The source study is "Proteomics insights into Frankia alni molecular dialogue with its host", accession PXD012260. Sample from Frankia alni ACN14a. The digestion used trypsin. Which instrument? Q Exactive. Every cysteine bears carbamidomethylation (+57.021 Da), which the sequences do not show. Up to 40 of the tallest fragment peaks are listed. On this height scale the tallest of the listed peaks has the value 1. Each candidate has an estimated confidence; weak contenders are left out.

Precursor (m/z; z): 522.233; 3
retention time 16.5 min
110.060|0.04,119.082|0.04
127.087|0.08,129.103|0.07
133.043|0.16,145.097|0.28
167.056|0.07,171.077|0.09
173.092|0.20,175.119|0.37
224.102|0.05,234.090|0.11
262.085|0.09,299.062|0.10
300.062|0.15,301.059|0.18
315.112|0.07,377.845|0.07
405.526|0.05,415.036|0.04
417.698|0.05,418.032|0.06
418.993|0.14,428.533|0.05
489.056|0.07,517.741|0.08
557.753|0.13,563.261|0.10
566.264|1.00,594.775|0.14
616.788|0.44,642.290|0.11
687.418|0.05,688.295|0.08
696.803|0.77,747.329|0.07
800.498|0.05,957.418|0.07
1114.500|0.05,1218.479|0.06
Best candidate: ATCTPAERDCLDR
Reliability: firm, 99%
Lower-ranked matches: n/a
Bond coverage: 8 of 12; From protein: Glutathionylspermidine synthase pre-ATP-grasp-like domain-containing protein (FRAAL4656, Q0RGT8); Residues: 312-324; Species: Frankia alni; Precursor neutral mass: 1563.677 Da
Peaks accounted for:
mz,ion
133.04,immonium C(cam)
145.10,a2
173.09,b2
175.12,y1
234.09,int. TC-CO
262.09,int. TC
315.11,b3-H2O
417.70,y6^2+
517.74,y8^2+
557.75,y9-NH3^2+
563.26,y4
566.26,y9^2+
616.79,y10^2+
688.30,y11-NH3^2+
696.80,y11^2+
747.33,y12^2+
1114.50,y9-NH3